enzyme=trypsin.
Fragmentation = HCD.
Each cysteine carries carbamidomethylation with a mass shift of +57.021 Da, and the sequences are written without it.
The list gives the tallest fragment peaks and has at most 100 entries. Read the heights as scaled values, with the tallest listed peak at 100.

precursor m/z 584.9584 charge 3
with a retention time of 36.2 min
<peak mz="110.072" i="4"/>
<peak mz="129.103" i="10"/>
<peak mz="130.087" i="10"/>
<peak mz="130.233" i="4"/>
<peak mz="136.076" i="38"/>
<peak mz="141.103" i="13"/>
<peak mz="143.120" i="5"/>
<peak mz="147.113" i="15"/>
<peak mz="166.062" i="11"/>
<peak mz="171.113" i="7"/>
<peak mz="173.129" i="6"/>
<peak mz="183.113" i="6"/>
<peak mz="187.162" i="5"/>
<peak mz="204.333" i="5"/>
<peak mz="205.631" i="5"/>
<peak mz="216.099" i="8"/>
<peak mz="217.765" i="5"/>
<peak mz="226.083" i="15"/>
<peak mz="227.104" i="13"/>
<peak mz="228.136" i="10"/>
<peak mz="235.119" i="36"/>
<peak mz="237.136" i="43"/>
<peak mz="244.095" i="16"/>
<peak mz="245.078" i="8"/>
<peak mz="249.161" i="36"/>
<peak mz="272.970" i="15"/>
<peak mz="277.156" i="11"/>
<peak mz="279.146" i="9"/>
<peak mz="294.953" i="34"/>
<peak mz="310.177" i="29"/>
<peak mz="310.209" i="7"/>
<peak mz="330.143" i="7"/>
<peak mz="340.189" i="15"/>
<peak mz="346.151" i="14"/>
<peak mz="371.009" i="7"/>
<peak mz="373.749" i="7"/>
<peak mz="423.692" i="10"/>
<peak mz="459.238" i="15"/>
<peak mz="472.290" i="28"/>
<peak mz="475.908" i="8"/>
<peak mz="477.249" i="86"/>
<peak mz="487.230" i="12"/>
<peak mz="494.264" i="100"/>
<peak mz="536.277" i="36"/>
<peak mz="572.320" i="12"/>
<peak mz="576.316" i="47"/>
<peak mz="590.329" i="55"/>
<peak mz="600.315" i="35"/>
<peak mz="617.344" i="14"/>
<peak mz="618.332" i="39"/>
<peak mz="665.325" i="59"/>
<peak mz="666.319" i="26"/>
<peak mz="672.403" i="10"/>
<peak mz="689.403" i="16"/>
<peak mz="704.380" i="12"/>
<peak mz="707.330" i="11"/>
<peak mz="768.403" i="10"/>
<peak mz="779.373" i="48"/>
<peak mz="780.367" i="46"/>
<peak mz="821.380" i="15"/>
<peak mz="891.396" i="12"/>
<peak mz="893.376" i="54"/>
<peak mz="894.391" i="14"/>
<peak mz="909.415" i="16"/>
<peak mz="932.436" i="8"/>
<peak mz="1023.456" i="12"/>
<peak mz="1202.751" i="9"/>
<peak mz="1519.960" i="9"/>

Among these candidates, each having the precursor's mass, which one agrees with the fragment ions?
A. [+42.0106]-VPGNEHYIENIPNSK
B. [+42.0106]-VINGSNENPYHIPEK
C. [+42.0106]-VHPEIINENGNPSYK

Option: C; peptide: [+42.0106]-VHPEIINENGNPSYK.

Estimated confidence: 99%
Identified fragments: y(4) at 494.264, internal HPEI at 477.249, y(6) at 665.325, a(5) at 590.329, y(7) at 779.373, b(5) at 618.332, immonium Y at 136.076, b(5)-H2O at 600.315, y(2) at 310.177, internal PEI at 340.189, y(1) at 147.113, y(8)-NH3 at 891.396, b(4)-H2O at 487.230, y(1)-H2O at 129.103, y(1)-NH3 at 130.087, b(2) at 279.146, immonium H at 110.072